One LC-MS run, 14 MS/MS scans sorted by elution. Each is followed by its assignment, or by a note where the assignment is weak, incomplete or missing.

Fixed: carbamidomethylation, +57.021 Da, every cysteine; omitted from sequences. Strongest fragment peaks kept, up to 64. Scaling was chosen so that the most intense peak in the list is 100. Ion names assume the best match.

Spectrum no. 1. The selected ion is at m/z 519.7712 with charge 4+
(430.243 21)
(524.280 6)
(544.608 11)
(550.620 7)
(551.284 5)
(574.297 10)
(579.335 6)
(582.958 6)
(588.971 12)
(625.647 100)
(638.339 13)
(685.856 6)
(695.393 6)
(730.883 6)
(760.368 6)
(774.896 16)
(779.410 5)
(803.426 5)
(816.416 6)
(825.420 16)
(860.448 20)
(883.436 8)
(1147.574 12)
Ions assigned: 550.62 (y14(3+)) | 574.30 (y10(2+)) | 638.34 (y11(2+)) | 774.90 (y13(2+)) | 803.43 (y7) | 816.42 (y14-H2O(2+)) | 825.42 (y14(2+)) | 860.45 (y8) | 1147.57 (y10)
Proposed peptides:
1. ALQNTCLKTWGGKEENVK	0.90
Explained intensity: 34%
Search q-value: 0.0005
Order taken from the database: A1-N4, C6-L7, T9-W10, G12-K18

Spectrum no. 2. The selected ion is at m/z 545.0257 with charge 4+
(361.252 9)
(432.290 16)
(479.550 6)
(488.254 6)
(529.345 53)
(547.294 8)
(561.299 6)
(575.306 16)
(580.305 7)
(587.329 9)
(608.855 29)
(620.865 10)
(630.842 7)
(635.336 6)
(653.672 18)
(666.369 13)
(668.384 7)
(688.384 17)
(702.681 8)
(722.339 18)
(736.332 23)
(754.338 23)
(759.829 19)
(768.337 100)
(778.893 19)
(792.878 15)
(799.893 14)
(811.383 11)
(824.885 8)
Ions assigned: 432.29 (y4) | 529.35 (y5) | 608.86 (y11(2+)) | 653.67 (y17(3+)) | 666.37 (y12(2+)) | 702.68 (y18(3+)) | 759.83 (b13-NH3(2+)) | 768.34 (b13(2+)) | 778.89 (y14-H2O(2+)) | 824.89 (b14(2+))
Proposed peptides:
1. AM(ox)NRNNEDYRSPAIPALTK	0.90
Explained intensity: 56%
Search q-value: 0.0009
Order taken from the database: N3-E7, Y9-A13, A16-K19

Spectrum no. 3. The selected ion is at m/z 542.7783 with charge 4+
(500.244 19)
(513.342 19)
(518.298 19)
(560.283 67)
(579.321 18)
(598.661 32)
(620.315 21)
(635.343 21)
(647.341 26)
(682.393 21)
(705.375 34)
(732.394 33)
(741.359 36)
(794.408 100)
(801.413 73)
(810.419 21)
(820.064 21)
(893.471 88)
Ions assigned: 518.30 (y4) | 560.28 (y9(2+)) | 647.34 (y5) | 794.41 (y6) | 893.47 (y7)
Proposed peptides:
1. TFSTIKEQNPEVFENKEK	0.90
Explained intensity: 45%
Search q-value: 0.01
Order taken from the database: T1-N9, P10-E11, N15-K18

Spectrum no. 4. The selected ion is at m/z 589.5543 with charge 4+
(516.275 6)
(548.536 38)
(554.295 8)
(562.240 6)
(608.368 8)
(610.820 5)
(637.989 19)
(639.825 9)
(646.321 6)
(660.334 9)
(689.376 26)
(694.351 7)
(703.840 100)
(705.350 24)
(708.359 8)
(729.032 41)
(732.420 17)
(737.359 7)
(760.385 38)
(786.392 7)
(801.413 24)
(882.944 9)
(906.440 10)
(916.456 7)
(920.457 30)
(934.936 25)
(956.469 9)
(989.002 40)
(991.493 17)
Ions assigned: 516.28 (b5) | 608.37 (y11(2+)) | 694.35 (b19(3+)) | 705.35 (b12(2+)) | 729.03 (y19(3+)) | 732.42 (y13(2+)) | 920.46 (y16(2+)) | 934.94 (b17(2+)) | 989.00 (y17(2+)) | 991.49 (b18(2+))
Proposed peptides:
1. AVAHHTDCTFIRVSGSELVQK	0.90
Explained intensity: 38%
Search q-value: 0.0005
Order taken from the database: A1-V2, A3-H4, T6-C8, T9-F10, I11-R12, V13-E17, Q20-K21

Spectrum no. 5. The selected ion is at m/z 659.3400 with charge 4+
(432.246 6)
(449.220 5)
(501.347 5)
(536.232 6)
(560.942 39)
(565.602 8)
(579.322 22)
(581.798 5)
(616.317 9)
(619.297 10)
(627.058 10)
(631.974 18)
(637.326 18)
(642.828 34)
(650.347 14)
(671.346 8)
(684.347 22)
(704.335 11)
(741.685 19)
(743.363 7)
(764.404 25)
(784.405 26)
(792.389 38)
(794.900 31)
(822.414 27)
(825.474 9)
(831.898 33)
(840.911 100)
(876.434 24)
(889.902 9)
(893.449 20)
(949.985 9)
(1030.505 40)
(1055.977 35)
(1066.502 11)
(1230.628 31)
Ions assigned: 560.94 (y15(3+)) | 579.32 (y5) | 684.35 (y12(2+)) | 741.69 (y20(3+)) | 764.40 (y7) | 792.39 (y14(2+)) | 825.47 (b8) | 831.90 (y15-H2O(2+)) | 840.91 (y15(2+)) | 876.43 (y8-NH3) | 893.45 (y8) | 1030.51 (y9) | 1230.63 (y11)
Proposed peptides:
1. AVLKIGENEPSEHSIHENAYGLAR	0.90
Explained intensity: 57%
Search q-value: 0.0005
Order taken from the database: A1-K4, I5-N8, S11-E12, S14-I15, N18-A19, Y20-R24

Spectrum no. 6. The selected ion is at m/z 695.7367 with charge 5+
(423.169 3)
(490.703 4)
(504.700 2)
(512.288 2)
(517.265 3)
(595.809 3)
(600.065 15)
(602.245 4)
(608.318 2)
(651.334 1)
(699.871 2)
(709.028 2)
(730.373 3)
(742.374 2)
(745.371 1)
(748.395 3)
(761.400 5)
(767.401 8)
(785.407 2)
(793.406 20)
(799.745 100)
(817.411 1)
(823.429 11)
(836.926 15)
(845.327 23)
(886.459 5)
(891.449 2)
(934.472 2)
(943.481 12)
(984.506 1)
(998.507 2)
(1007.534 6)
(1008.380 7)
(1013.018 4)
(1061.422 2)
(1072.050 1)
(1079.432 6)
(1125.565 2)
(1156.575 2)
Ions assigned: 423.17 (b8(2+)) | 504.70 (b9(2+)) | 517.27 (y5) | 699.87 (y12(2+)) | 730.37 (y7) | 845.33 (b8) | 934.47 (y17-NH3(2+)) | 998.51 (y18-NH3(2+)) | 1008.38 (b9) | 1061.42 (b10-H2O) | 1079.43 (b10)
Proposed peptides:
1. DQKGGDEDYAPGTQKNVSGEVIRWNNVSGPEK	0.60

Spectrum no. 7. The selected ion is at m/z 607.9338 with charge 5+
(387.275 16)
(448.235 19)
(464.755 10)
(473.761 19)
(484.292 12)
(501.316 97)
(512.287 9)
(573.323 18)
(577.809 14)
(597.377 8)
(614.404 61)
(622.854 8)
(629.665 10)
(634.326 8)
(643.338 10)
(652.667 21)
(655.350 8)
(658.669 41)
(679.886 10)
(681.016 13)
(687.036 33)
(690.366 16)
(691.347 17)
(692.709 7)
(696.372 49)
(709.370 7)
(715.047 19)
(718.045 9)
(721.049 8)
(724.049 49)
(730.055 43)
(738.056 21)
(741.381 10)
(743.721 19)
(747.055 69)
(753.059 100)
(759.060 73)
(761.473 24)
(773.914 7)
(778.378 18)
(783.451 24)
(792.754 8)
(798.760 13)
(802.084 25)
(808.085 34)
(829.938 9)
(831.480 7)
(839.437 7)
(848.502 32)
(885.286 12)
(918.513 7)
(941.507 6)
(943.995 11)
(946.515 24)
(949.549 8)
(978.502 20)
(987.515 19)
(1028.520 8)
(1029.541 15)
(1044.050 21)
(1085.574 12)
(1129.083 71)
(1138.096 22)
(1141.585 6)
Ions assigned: 387.28 (y3) | 464.76 (b8-H2O(2+)) | 473.76 (b8(2+)) | 484.29 (y4-NH3) | 501.32 (y4) | 597.38 (y5-NH3) | 614.40 (y5) | 629.67 (b16(3+)) | 655.35 (b6) | 658.67 (b17(3+)) | 696.37 (b18(3+)) | 730.06 (b19(3+)) | 759.06 (b20(3+)) | 761.47 (y6) | 783.45 (b7) | 808.09 (b21(3+)) | 829.94 (b14(2+)) | 831.48 (y7-NH3) | 848.50 (y7) | 918.51 (a8) | 944.00 (b16(2+)) | 946.52 (b8) | 949.55 (y8) | 978.50 (b17-H2O(2+)) | 987.52 (b17(2+)) | 1044.05 (b18(2+)) | 1085.57 (b19-H2O(2+)) | 1129.08 (b20-H2O(2+)) | 1138.10 (b20(2+))
Proposed peptides:
1. NSSRPIKYPSEKRDVESLTSFLNLVR	0.90
Explained intensity: 55%
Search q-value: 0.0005
Order taken from the database: N1-I6, P9-D14, V15-E16, L24-R26

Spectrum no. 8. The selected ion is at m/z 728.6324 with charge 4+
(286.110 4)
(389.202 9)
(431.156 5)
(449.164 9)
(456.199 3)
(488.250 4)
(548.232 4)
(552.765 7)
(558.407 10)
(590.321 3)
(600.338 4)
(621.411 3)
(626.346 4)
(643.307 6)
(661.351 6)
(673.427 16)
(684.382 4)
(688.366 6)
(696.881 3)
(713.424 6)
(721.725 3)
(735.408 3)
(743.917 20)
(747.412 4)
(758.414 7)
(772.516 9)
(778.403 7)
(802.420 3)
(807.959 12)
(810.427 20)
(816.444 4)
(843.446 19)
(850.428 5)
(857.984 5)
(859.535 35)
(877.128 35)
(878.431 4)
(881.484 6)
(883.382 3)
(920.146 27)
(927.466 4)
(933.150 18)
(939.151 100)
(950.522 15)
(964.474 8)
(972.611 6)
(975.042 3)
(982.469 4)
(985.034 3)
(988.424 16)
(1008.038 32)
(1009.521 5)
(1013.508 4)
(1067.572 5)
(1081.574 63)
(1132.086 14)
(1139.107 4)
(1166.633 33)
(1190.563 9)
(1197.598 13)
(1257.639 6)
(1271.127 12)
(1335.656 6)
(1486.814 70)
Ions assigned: 449.16 (b4-H2O) | 673.43 (y6) | 743.92 (y15(2+)) | 807.96 (y16(2+)) | 859.54 (y8) | 950.52 (y19(2+)) | 972.61 (y9) | 1008.04 (y20(2+)) | 1081.57 (y21(2+)) | 1166.63 (y23(2+)) | 1486.81 (y15)
Proposed peptides:
1. YDSTLGIFDADVKPSGDSALSVDGKIIK	0.90
Explained intensity: 39%
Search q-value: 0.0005
Order taken from the database: Y1-L5, G6-I7, A10-V12, P14-A19, S21-V22, D23-K28

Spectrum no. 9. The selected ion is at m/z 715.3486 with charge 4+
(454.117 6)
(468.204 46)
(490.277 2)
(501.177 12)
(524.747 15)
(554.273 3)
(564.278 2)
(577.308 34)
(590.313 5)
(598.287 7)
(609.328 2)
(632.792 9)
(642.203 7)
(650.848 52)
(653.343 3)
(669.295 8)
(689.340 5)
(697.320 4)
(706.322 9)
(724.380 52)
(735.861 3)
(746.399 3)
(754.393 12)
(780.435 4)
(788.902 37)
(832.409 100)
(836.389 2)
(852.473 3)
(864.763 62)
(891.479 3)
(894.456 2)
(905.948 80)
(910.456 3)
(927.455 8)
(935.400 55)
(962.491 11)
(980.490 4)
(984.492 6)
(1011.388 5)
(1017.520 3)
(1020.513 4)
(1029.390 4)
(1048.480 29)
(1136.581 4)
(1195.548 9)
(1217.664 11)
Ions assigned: 468.20 (b8(2+)) | 524.75 (b9(2+)) | 554.27 (internal PRNAD) | 577.31 (y12(2+)) | 598.29 (b10(2+)) | 632.79 (b11-H2O(2+)) | 650.85 (y13(2+)) | 669.30 (internal PRNADD) | 697.32 (b12-H2O(2+)) | 706.32 (b12(2+)) | 724.38 (y14(2+)) | 754.39 (y8) | 788.90 (y15(2+)) | 832.41 (y16(2+)) | 864.76 (y24(3+)) | 905.95 (y17(2+)) | 910.46 (y25(3+)) | 935.40 (b8) | 962.49 (y18(2+)) | 980.49 (y10-NH3) | 1048.48 (b9) | 1136.58 (y12-NH3) | 1195.55 (b10)
Proposed peptides:
1. (ac)-SHPRNADDIFSEFFGVSRPSGPSGPR	0.90
Explained intensity: 86%
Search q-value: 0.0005
Order taken from the database: P3-D8, G15-R18, P19-R26

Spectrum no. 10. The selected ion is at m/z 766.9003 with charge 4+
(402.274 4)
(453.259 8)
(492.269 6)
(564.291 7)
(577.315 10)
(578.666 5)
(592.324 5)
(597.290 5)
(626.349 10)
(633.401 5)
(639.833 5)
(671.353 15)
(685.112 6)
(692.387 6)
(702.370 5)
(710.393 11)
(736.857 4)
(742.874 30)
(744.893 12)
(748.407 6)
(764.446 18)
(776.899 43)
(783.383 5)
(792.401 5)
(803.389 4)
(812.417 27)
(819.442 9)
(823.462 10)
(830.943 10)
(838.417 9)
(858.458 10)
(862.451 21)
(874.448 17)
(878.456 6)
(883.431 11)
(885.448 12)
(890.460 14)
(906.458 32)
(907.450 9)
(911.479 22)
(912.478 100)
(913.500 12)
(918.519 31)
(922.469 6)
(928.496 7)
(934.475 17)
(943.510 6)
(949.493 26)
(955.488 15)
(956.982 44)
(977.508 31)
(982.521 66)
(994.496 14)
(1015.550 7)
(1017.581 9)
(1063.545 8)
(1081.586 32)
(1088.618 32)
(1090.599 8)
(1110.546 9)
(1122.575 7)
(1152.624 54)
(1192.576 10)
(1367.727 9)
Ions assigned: 626.35 (y11(2+)) | 744.89 (y14-CH4SO(2+)) | 764.45 (y6) | 776.90 (y14(2+)) | 812.42 (y15(2+)) | 906.46 (y17(2+)) | 907.45 (b17(2+)) | 911.48 (y7) | 912.48 (y25(3+)) | 918.52 (y8-CH4SO) | 955.49 (y26(3+)) | 956.98 (b18(2+)) | 982.52 (y8) | 1081.59 (y9) | 1152.62 (b10)
Proposed peptides:
1. SLEPQNLKELTSTAGEDVAVAM(ox)NTFVKR	0.90
Explained intensity: 51%
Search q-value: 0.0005
Order taken from the database: S1-L2, P4-L10, S12-T13, G15-D17, N23-R28

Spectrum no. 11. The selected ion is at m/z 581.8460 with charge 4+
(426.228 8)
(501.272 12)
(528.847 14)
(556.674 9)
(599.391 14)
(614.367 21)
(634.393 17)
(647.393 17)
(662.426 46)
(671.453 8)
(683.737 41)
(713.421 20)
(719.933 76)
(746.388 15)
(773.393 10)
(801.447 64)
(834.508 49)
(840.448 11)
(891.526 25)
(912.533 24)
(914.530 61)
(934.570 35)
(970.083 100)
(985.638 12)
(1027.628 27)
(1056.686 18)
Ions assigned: 556.67 (y16(3+)) | 599.39 (y6) | 713.42 (y21(3+)) | 801.45 (y8) | 834.51 (y16(2+)) | 914.53 (y9) | 934.57 (y18(2+)) | 970.08 (y19(2+)) | 1027.63 (y10)
Proposed peptides:
1. SVAQASLSALKQLIISDKGLPGK	0.90
Explained intensity: 50%
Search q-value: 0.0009
Order taken from the database: S1-V2, A3-Q4, S6-L7, S8-L13, S16-D17, K18-K23

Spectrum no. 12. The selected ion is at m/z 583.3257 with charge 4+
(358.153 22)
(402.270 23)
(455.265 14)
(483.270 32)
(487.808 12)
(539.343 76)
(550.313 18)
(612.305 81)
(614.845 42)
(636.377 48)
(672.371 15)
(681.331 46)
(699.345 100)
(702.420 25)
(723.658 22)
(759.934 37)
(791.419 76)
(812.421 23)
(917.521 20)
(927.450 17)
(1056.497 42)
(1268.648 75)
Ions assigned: 402.27 (y4) | 483.27 (b5) | 612.31 (b6) | 636.38 (y6) | 681.33 (b7-H2O) | 699.35 (b7) | 702.42 (y13(2+)) | 759.93 (y14(2+)) | 791.42 (b15(2+)) | 812.42 (b8) | 917.52 (y9-NH3) | 927.45 (b9) | 1056.50 (b10) | 1268.65 (b12)
Proposed peptides:
1. ARPSAESLDELVKQGISFAAKI	0.90
Explained intensity: 74%
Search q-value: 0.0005
Order taken from the database: A1-A5, L11-V12, K13-G15, S17-F18, A19-I22

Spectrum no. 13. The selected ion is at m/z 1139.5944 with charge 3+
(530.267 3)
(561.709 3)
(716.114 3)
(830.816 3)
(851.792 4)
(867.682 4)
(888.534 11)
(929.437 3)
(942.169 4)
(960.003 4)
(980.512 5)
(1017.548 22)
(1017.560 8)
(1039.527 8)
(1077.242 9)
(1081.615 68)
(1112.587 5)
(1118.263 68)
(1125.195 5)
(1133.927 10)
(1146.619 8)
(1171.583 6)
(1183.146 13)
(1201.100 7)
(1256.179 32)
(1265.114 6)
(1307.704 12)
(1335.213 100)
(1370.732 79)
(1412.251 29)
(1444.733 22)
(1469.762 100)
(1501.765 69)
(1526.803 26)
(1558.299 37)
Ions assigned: 888.53 (y8) | 1081.62 (y19(2+)) | 1118.26 (prec-CH4SO(3+)) | 1133.93 (prec-NH3(3+)) | 1146.62 (y10) | 1256.18 (y22(2+)) | 1265.11 (b23(2+)) | 1335.21 (y24(2+)) | 1370.73 (y25(2+)) | 1469.76 (y27-CH4SO(2+)) | 1501.77 (y27(2+)) | 1558.30 (y28(2+))
Proposed peptides:
1. STILDM(ox)AGTFSDKRLFFGGPLEEGLFLVSPR	0.90
Explained intensity: 74%
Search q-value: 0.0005
Order taken from the database: S1-I3, D5-M6, G8-T9, F10-D12, K13-L21, G24-R31

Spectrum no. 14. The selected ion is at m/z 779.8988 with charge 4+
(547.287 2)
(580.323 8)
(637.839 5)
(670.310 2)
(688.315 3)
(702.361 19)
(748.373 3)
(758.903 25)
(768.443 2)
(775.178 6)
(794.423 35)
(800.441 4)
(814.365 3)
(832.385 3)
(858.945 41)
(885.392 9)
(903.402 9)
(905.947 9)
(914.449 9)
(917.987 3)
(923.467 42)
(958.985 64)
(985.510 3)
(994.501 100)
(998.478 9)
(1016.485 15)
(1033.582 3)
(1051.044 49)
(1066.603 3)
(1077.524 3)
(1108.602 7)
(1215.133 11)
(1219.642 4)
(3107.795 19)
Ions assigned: 580.32 (y9(2+)) | 637.84 (y10(2+)) | 670.31 (b7-H2O) | 688.32 (b7) | 702.36 (y11(2+)) | 758.90 (y12(2+)) | 794.42 (y13(2+)) | 814.37 (b9-H2O) | 858.95 (y14(2+)) | 885.39 (b10-H2O) | 903.40 (b10) | 914.45 (y15-H2O(2+)) | 923.47 (y15(2+)) | 958.99 (y16(2+)) | 994.50 (y17(2+)) | 998.48 (b11-H2O) | 1016.49 (b11) | 1051.04 (y18(2+)) | 1215.13 (y22(2+))
Proposed peptides:
1. ATDTGEIGSALLAAEEAIEDVEETERLKR	0.90
Explained intensity: 86%
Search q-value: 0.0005
Order taken from the database: A1-I7, G8-A10, V21-R29

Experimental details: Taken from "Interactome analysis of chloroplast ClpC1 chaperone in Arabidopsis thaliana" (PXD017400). The analysed material came from Arabidopsis thaliana. Recorded for this sample: material: rosette leaf, StrepTactin affinity eluate. Protease for the digest: trypsin. Instrument of acquisition: Q Exactive.